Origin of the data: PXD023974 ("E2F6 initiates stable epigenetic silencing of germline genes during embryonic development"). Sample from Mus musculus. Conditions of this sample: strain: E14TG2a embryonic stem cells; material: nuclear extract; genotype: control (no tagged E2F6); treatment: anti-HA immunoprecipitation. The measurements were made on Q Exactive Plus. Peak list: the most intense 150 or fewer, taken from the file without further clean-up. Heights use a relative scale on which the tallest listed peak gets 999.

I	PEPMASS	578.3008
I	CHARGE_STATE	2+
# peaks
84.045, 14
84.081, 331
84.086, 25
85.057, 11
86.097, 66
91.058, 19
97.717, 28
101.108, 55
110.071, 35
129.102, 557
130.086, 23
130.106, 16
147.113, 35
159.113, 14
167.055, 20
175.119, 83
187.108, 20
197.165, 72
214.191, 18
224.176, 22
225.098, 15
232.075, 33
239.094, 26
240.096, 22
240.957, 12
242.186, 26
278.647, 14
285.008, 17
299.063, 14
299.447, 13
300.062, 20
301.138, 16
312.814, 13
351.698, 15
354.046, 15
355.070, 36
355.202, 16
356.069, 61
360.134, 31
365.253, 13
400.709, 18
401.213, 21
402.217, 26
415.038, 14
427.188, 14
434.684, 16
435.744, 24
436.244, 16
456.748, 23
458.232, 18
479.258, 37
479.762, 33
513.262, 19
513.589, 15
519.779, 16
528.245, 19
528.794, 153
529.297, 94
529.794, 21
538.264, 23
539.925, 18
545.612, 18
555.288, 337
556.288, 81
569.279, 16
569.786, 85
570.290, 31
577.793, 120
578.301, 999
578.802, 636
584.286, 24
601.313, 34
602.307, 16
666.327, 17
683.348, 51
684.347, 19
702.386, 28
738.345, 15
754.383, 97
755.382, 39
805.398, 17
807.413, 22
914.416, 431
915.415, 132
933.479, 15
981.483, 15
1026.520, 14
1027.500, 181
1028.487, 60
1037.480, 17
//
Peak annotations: y1 +R at 175.12; y3 +PE at 401.21; y4 +G at 458.23; y5 +P at 555.29; y6 +Q at 683.35; y7 +A at 754.38; y8 +C[Carbamidomethyl] at 914.42; y9 +I at 1027.50; b2 +KI at 242.19; b3 +C[Carbamidomethyl] at 402.22; b5 +AQ at 601.31; b9 at 981.48; y5-NH3 at 538.26; y6-NH3 at 666.33; b2-H2O at 224.18; b5-NH3 at 584.29; a1 at 101.11; a2 at 214.19; parent-NH3^2 at 569.79; parent^2 at 578.30; internal-C[Carbamidomethyl]A at 232.08; internal-C[Carbamidomethyl]AQ at 360.13; immonium E-H2O at 84.05; immonium K-NH3 at 84.08; immonium L/I at 86.10; y5 iso1 at 556.29; parent-NH3^2 iso1 at 570.29; parent^2 iso1 at 578.80; b5 iso1 at 602.31; y6 iso1 at 684.35; y7 iso1 at 755.38; y8 iso1 at 915.42; y9 iso1 at 1028.49
Shortlist:
- KIC[Carbamidomethyl]AQPGPER: confident, 99%
Modified residues: carbamidomethylation on C3
Molecular formula: C48H82N16O15S
Calculated mass: 1154.5866 Da
Explained intensity: 67%
Bonds covered: 8 of 9
Taxon: Mus musculus
Residues the ladder does not order: P8-E9